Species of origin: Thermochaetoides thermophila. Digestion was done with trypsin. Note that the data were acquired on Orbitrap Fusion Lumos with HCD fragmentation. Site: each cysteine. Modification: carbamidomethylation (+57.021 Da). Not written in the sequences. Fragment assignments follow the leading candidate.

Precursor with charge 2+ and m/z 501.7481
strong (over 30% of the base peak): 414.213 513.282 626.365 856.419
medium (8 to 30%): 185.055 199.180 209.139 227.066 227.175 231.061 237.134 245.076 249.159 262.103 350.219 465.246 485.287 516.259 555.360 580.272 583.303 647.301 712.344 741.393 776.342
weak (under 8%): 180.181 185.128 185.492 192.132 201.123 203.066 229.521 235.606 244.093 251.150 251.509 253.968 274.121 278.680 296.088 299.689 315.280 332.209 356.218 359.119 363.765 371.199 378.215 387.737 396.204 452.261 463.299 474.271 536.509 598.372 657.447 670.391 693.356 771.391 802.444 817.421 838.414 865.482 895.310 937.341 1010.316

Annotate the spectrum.
y2 262.103; b3 414.213; b4 513.282; b5 626.365; b6 741.393; b6^2 371.199; b7 856.419; y2-H2O 244.093; y2-NH3 245.076; y3-H2O 359.119; b3-H2O 396.204; b7-H2O 838.414; a2 249.159; a4 485.287; a5 598.372; int(DD-CO) 203.066; int(HV-CO) 209.139; int(DD) 231.061; int(HV) 237.134; int(LH) 251.150; int(LHV) 350.219; int(LHVL) 463.299; int(HVLD) 465.246

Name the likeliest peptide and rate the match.
YLHVLDDQ
Estimated confidence: very high, 99%
Probable co-eluting peptide: ILEMPPM(ox)R/2 at m/z 501.76, with b2 227.175; b3 356.218; y4 516.259; y5 647.301; y6 776.342